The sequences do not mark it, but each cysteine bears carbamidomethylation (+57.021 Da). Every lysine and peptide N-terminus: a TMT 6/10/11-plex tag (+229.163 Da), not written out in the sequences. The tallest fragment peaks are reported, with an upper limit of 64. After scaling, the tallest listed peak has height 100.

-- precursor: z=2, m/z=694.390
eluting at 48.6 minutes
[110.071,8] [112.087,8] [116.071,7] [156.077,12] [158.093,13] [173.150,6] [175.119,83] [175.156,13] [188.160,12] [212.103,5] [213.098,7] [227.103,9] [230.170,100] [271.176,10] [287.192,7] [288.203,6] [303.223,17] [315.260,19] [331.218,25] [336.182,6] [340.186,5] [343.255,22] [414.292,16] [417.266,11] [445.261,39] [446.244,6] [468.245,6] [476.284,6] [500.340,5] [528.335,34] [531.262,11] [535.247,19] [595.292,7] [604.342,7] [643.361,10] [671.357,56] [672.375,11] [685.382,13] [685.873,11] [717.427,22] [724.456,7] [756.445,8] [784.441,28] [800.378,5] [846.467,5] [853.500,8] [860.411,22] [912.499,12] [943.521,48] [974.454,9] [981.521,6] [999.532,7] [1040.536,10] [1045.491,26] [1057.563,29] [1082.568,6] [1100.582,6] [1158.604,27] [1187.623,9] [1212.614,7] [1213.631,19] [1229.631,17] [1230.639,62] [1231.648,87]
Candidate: TNPEIQSTLR (0.99)
PTMs: only the fixed ones
Molecular formula: C56[13C]4H103N16[15N]O20
Bonds covered: 9 of 9
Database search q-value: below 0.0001
Protein's organism: Homo sapiens
Measured neutral mass: 1386.765 Da
Stretches of unproven order: none
Explained peaks: 112.087 = imm(R-NH3), 158.093 = y1-NH3, 175.119 = y1, 212.103 = int NP, 227.103 = int PE, 230.170 = tag ion, 271.176 = y2-NH3, 288.203 = y2, 303.223 = a1, 331.218 = b1, 340.186 = int PEI, 417.266 = a2, 445.261 = b2, 468.245 = int PEIQ, 476.284 = y4, 604.342 = y5, 643.361 = a4, 671.357 = b4, 685.382 = precursor-H2O²⁺, 685.873 = precursor-NH3²⁺, 717.427 = y6, 756.445 = a5, 784.441 = b5, 846.467 = y7, 912.499 = b6, 943.521 = y8, 981.521 = b7-H2O, 999.532 = b7, 1040.536 = y9-NH3, 1057.563 = y9, 1082.568 = b8-H2O, 1100.582 = b8

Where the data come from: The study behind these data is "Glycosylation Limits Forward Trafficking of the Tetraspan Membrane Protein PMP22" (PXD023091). The sample analysed here came from Homo sapiens. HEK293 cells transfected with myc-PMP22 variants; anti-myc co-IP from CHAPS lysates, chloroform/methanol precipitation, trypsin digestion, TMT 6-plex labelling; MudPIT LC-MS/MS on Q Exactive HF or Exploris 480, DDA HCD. Experimental condition: strain: HEK293; material: cell lysate; treatment: anti-myc co-immunoprecipitation (PMP22 bait); extract: anti-myc immunoprecipitate; method: TMT 6-plex, MudPIT LC-MS/MS. Digestion of the proteins employed trypsin. The method of fragmentation was HCD.